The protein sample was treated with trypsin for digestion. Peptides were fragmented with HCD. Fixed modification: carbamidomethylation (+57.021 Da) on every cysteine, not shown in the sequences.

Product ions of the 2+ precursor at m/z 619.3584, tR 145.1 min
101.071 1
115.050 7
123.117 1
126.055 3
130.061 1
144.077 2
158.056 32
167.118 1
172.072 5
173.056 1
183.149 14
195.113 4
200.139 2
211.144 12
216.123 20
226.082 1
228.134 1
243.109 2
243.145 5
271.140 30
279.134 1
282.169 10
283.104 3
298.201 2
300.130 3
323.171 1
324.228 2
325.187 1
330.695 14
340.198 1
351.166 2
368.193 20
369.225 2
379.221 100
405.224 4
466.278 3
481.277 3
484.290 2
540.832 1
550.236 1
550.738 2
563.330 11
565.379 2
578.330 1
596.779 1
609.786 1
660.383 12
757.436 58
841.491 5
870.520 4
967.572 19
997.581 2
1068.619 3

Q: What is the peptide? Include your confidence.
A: (carb)-NLPLPPPPPPR, confident

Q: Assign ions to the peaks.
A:
m/z 130.06: a1+
m/z 158.06: b1+
m/z 167.12: int(PP-CO)
m/z 183.15: int(LP-CO)
m/z 195.11: int(PP)
m/z 211.14: int(LP)
m/z 243.15: a2+
m/z 271.14: b2+
m/z 282.17: y5++
m/z 324.23: int(LPL)
m/z 330.70: y6++
m/z 340.20: a3+
m/z 351.17: b3-NH3+
m/z 368.19: b3+
m/z 369.23: y3+
m/z 379.22: y7++
m/z 466.28: y4+
m/z 481.28: b4+
m/z 484.29: y9++
m/z 540.83: y10++
m/z 563.33: y5+
m/z 578.33: b5+
m/z 660.38: y6+
m/z 757.44: y7+
m/z 870.52: y8+
m/z 967.57: y9+

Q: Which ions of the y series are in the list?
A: y3, y4, y5, y6, y7, y8, y9 and y10.